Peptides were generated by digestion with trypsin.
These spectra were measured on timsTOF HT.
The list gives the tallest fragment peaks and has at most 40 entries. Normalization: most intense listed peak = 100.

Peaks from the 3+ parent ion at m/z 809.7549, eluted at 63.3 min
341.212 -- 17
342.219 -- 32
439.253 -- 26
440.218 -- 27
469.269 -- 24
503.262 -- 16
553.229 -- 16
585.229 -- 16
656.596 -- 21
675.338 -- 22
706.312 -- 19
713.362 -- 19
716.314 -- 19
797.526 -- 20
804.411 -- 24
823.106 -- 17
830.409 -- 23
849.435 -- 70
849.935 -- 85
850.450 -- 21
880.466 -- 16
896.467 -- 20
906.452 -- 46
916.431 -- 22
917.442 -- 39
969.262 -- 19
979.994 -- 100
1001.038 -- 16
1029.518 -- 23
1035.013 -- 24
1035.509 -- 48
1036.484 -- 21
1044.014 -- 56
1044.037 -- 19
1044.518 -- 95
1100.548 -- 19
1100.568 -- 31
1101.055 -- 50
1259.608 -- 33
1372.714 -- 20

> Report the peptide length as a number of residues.
A total of 21 residues.

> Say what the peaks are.
y17 2+	979.994
y18 2+ 13C	1044.518
y15 2+ 13C	849.935
y15 2+	849.435
y18 2+	1044.014
y18-NH3 2+	1035.509
y16 2+	906.452
y11	1259.608
y19 2+	1100.568
y4-H2O	440.218
PDIL internal	439.253
b4	469.269
y18-H2O 2+	1035.013
y9	1029.518
y8	916.431
y12	1372.714
y6	716.314
b6-NH3	713.362
b3	341.212
IQFN internal	503.262

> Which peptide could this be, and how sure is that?
NLIQFNPDILTELSIEESHSK
Posterior probability: 0.99

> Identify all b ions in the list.
b3 and b4.

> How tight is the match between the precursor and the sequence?
We calculate m/z 809.7516, so the error is +4.1 ppm.

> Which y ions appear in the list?
y6, y8, y9, y11, y12, y15, y16, y17, y18 and y19.

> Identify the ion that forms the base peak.
Assignment for m/z 979.994: y17 2+, i.e. the last 17 residues (FNPDILTELSIEESHSK), charge 2+.